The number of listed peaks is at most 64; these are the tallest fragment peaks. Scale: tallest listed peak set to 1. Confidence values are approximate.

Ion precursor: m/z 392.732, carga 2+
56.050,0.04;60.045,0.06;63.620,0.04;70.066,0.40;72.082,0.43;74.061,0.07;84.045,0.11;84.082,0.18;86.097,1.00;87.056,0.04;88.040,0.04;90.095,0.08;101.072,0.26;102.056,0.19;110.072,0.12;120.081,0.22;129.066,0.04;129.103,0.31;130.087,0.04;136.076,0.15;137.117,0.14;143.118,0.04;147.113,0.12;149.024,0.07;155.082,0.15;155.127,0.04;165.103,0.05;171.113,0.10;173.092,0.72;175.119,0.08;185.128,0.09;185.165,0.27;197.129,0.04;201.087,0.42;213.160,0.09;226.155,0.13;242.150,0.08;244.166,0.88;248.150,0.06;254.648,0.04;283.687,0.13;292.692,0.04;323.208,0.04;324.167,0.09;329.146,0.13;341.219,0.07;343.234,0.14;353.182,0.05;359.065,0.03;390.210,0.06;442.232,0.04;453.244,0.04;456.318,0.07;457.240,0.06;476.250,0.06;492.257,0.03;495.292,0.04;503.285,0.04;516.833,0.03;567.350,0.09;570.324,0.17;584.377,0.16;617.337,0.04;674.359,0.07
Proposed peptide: AEQIVPK
Confidence: very high
Modified residues: none | Matched intensity: 70% | Backbone bonds with an ion: 5 of 6 | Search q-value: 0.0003 | Species: Drosophila melanogaster | Measured neutral mass: 783.449 Da
Peak identities: [(70.066, "Imm-P"), (72.082, "Imm-V"), (84.045, "Imm-E-H2O"), (84.082, "Imm-K-NH3"), (86.097, "Imm-L/I"), (101.072, "Imm-Q"), (102.056, "Imm-E"), (129.103, "y1-H2O+"), (130.087, "y1-NH3+"), (147.113, "y1+"), (173.092, "a2+"), (185.165, "internal-IV-CO"), (197.129, "internal-VP"), (201.087, "b2+"), (213.160, "internal-IV"), (226.155, "y2-H2O+"), (242.150, "internal-QI"), (244.166, "y2+"), (292.692, "y5++"), (329.146, "b3+"), (341.219, "internal-QIV"), (343.234, "y3+"), (442.232, "b4+"), (456.318, "y4+"), (567.350, "y5-NH3+"), (584.377, "y5+")]

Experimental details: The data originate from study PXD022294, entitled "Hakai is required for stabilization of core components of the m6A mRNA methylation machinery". The sample originates from Drosophila melanogaster. Conditions of this sample: strain: S2R+; material: cells; silac mix: Hakai knockdown (heavy) vs lacZ control knockdown (light), forward. Protein digestion was performed with trypsin. MS/MS on Q Exactive Plus, fragmentation by HCD.